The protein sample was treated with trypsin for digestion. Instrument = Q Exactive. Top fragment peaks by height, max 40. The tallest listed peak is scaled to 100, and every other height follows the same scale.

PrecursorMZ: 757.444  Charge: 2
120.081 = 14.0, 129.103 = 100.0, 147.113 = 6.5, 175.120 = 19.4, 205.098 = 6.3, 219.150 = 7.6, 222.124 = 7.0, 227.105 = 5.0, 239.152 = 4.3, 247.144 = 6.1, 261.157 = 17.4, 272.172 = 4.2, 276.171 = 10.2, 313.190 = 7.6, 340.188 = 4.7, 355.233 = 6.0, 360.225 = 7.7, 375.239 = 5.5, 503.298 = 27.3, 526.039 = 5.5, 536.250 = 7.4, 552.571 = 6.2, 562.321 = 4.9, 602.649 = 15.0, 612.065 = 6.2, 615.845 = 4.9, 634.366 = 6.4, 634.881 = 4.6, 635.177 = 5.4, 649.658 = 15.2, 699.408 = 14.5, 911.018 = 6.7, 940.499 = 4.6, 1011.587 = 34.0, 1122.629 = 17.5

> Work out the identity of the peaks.
| m/z | ion |
|---|---|
| 147.113 | y(1) |
| 261.157 | y(2) |
| 360.225 | y(3) |
| 699.408 | y(6) |
| 1011.587 | y(9) |
| 247.144 | b(2) |
| 375.239 | b(3) |
| 503.298 | b(4) |
| 129.103 | y(1)-H2O |
| 219.150 | a(2) |
| 313.190 | PSK internal |
| 340.188 | PEI internal |
| 120.081 | immonium F |

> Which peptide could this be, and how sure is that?
VFKQPSKPEIVNK (very strong)